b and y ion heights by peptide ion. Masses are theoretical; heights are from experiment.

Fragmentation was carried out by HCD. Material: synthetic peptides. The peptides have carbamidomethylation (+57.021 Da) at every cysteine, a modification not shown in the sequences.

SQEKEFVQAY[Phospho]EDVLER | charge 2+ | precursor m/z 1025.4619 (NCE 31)
(175.119 39) (y(1))
(216.098 60) (b(2))
(304.162 17) (y(2))
(345.140 44) (b(3))
(417.246 32) (y(3))
(473.235 23) (b(4))
(516.314 72) (y(4))
(602.278 80) (b(5))
(631.341 22) (y(5))
(749.346 54) (b(6))
(760.384 22) (y(6))
(848.415 47) (b(7))
(853.395 60) (y(13)++)
(917.917 27) (y(14)++)
(976.473 48) (b(8))
(1003.413 35) (y(7))
(1074.450 90) (y(8))
(1202.509 13) (y(9))
(1301.577 94) (y(10))
(1448.646 100) (y(11))
(1534.610 7) (b(12))
(1577.688 29) (y(12))

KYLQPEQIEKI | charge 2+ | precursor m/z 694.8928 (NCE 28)
(260.197 44) (y(2))
(292.166 13) (b(2))
(389.239 13) (y(3))
(405.250 14) (b(3))
(444.235 3) (b(7)++)
(500.777 2) (b(8)++)
(502.324 6) (y(4))
(533.308 29) (b(4))
(629.346 5) (b(10)++)
(630.382 7) (y(5))
(759.425 12) (y(6))
(856.477 100) (y(7))
(887.462 20) (b(7))
(984.536 17) (y(8))
(1000.546 36) (b(8))
(1097.620 39) (y(9))
(1129.589 81) (b(9))
(1257.684 3) (b(10))
(1260.683 29) (y(10))

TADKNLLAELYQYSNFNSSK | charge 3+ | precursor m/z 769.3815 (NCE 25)
(147.113 3) (y(1))
(173.092 5) (b(2))
(234.145 6) (y(2))
(321.177 11) (y(3))
(378.716 3) (b(7)++)
(414.235 6) (b(8)++)
(435.220 11) (y(4))
(473.717 5) (y(8)++)
(478.756 42) (b(9)++)
(530.257 2) (b(5))
(535.298 34) (b(10)++)
(537.746 9) (y(9)++)
(582.288 10) (y(5))
(616.830 10) (b(11)++)
(619.278 15) (y(10)++)
(643.341 11) (b(6))
(675.820 3) (y(11)++)
(680.859 12) (b(12)++)
(696.331 20) (y(6))
(756.425 21) (b(7))
(762.391 10) (b(13)++)
(783.363 69) (y(7))
(827.462 18) (b(8))
(936.462 4) (b(16)++)
(946.427 100) (y(8))
(956.505 68) (b(9))
(1067.526 3) (y(18)++)
(1069.589 50) (b(10))
(1074.485 56) (y(9))
(1232.652 14) (b(11))
(1237.548 34) (y(10))
(1350.632 5) (y(11))
(1360.711 7) (b(12))

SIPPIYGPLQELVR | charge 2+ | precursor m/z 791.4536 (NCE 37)
(175.119 13) (y(1))
(201.123 4) (b(2))
(274.187 3) (y(2))
(387.271 7) (y(3))
(427.758 6) (y(7)++)
(456.269 3) (y(8)++)
(516.314 5) (y(4))
(537.801 4) (y(9)++)
(642.869 19) (y(11)++)
(644.373 6) (y(5))
(691.396 86) (y(12)++)
(757.457 4) (y(6))
(854.509 35) (y(7))
(911.531 75) (y(8))
(1074.594 100) (y(9))
(1187.678 30) (y(10))
(1284.731 53) (y(11))
(1381.784 7) (y(12))

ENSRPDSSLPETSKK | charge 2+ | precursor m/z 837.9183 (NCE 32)
(147.113 23) (y(1))
(275.208 30) (y(2))
(362.240 30) (y(3))
(463.287 29) (y(4))
(487.226 20) (b(4))
(689.383 57) (y(6))
(699.306 45) (b(6))
(716.376 10) (y(13)++)
(764.866 11) (b(14)++)
(773.397 14) (y(14)++)
(873.370 19) (b(8))
(976.531 20) (y(9))
(986.454 100) (b(9))
(1212.549 39) (b(11))
(1313.597 23) (b(12))
(1400.629 31) (b(13))

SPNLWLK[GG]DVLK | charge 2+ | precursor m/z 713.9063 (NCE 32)
(147.113 21) (y(1))
(185.092 19) (b(2))
(260.197 17) (y(2))
(299.135 31) (b(3))
(359.265 6) (y(3))
(412.219 25) (b(4))
(474.292 13) (y(4))
(598.298 9) (b(5))
(670.390 18) (y(10)++)
(711.382 10) (b(6))
(716.430 39) (y(5))
(829.514 58) (y(6))
(1015.594 100) (y(7))
(1128.678 31) (y(8))
(1242.720 17) (y(9))

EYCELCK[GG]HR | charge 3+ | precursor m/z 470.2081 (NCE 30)
(175.119 19) (y(1))
(277.662 2) (y(3)++)
(312.178 22) (y(2))
(357.677 23) (y(4)++)
(414.219 36) (y(5)++)
(453.144 2) (b(3))
(478.740 29) (y(6)++)
(554.316 22) (y(3))
(558.755 100) (y(7)++)
(640.287 8) (y(8)++)
(714.346 35) (y(4))
(827.430 17) (y(5))
(956.473 5) (y(6))

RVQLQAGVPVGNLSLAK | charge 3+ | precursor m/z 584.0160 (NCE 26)
(147.113 4) (y(1))
(218.150 1) (y(2))
(249.163 2) (b(4)++)
(313.193 8) (b(5)++)
(348.711 12) (b(6)++)
(377.222 20) (b(7)++)
(384.235 2) (b(3))
(418.266 2) (y(4))
(426.756 3) (b(8)++)
(449.771 100) (y(9)++)
(497.319 3) (b(4))
(499.306 2) (y(10)++)
(625.378 8) (b(5))
(645.393 1) (y(6))
(696.415 5) (b(6))
(702.414 20) (y(7))
(753.437 59) (b(7))
(801.483 7) (y(8))
(852.505 52) (b(8))
(898.536 70) (y(9))

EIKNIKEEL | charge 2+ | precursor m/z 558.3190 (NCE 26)
(132.102 26) (y(1))
(243.134 31) (b(2))
(261.145 9) (y(2))
(371.229 29) (b(3))
(390.187 4) (y(3))
(428.250 10) (b(7)++)
(485.272 3) (b(4))
(492.772 100) (b(8)++)
(598.356 3) (b(5))
(726.451 11) (b(6))
(745.409 20) (y(6))
(855.493 30) (b(7))
(984.536 21) (b(8))

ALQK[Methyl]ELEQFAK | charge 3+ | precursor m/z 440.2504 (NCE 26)
(147.113 8) (y(1))
(185.128 15) (b(2))
(218.150 7) (y(2))
(292.674 2) (b(5)++)
(365.218 7) (y(3))
(493.277 11) (y(4))
(503.782 16) (y(8)++)
(567.811 100) (y(9)++)
(584.340 12) (b(5))
(622.320 12) (y(5))
(624.353 33) (y(10)++)
(697.424 7) (b(6))
(735.404 4) (y(6))
(826.467 3) (b(7))
(864.446 4) (y(7))

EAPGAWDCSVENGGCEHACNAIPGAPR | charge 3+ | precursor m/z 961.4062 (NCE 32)
(172.108 4) (y(3)++)
(175.119 7) (y(1))
(201.087 3) (b(2))
(272.172 11) (y(2))
(400.230 3) (y(4))
(426.198 3) (b(5))
(497.283 100) (y(5))
(582.291 6) (y(11)++)
(610.367 9) (y(6))
(681.404 5) (y(7))
(783.849 7) (y(15)++)
(795.447 7) (y(8))
(840.870 8) (y(16)++)
(905.391 8) (y(17)++)
(954.926 5) (y(18)++)
(955.478 18) (y(9))
(998.442 12) (y(19)++)
(1026.515 20) (y(10))
(1078.457 8) (y(20)++)
(1135.970 11) (y(21)++)
(1163.574 6) (y(11))
(1229.010 5) (y(22)++)
(1566.690 2) (y(15))
(1680.733 2) (y(16))

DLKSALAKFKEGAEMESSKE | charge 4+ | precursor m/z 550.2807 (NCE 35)
(148.060 92) (y(1))
(225.613 4) (y(4)++)
(229.118 20) (b(2))
(258.145 3) (b(5)++)
(276.155 48) (y(2))
(290.135 1) (y(5)++)
(355.655 18) (y(6)++)
(357.213 9) (b(3))
(363.187 33) (y(3))
(414.253 1) (b(8)++)
(430.247 3) (b(12)+++)
(444.245 15) (b(4))
(450.219 100) (y(4))
(453.926 6) (b(13)+++)
(487.787 4) (b(9)++)
(496.940 26) (b(14)+++)
(500.573 6) (y(13)+++)
(515.282 75) (b(5))
(524.252 4) (y(14)+++)
(540.620 15) (b(15)+++)
(551.835 4) (b(10)++)
(561.947 3) (y(15)+++)
(579.262 83) (y(5))
(583.634 8) (b(16)+++)
(612.645 6) (b(17)+++)
(612.774 7) (y(11)++)
(614.636 20) (y(17)+++)
(616.356 7) (b(11)++)
(628.366 28) (b(6))
(641.656 2) (b(18)+++)
(644.867 4) (b(12)++)
(657.335 34) (y(18)+++)
(680.385 10) (b(13)++)
(686.308 17) (y(12)++)
(699.404 19) (b(7))
(710.303 39) (y(6))
(744.906 34) (b(14)++)
(750.356 11) (y(13)++)
(785.875 9) (y(14)++)
(810.427 9) (b(15)++)
(827.499 3) (b(8))
(839.345 7) (y(7))
(842.417 4) (y(15)++)
(874.948 4) (b(16)++)
(918.464 3) (b(17)++)
(921.451 8) (y(17)++)
(967.404 3) (y(9))
(1096.446 4) (y(10))